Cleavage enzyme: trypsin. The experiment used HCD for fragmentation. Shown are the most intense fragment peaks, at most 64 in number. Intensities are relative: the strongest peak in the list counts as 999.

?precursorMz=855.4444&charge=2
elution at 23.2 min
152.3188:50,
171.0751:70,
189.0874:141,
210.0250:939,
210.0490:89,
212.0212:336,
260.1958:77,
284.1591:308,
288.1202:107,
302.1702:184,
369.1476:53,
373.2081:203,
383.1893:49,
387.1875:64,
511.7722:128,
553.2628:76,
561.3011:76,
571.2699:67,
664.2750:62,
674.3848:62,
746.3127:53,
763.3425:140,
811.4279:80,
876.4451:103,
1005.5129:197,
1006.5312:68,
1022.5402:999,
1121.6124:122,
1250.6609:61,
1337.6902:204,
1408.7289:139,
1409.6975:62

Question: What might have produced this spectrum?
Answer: STIASEVPNHNSNVLK 99%

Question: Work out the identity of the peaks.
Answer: [(171.0751, "b2-H2O"), (189.0874, "b2"), (260.1958, "y2"), (284.1591, "b3-H2O"), (288.1202, "int(ASE)"), (302.1702, "b3"), (373.2081, "b4"), (387.1875, "int(ASEV)"), (511.7722, "y9^2"), (561.3011, "y10^2"), (571.2699, "b6-H2O"), (674.3848, "y6"), (811.4279, "y7"), (1005.5129, "y9-NH3"), (1022.5402, "y9"), (1121.6124, "y10"), (1250.6609, "y11"), (1337.6902, "y12"), (1408.7289, "y13")]